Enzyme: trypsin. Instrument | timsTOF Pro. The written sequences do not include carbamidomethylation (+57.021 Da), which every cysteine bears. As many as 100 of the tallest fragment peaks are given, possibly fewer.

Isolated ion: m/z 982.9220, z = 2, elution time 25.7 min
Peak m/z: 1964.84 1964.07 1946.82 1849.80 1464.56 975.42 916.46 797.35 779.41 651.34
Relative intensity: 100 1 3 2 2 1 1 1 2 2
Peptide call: DGVTCEASNDHGAASQAFK (possible, 60%)
Annotation:
651.34 y6
779.41 y8
916.46 y9
1849.80 y18
1964.84 prec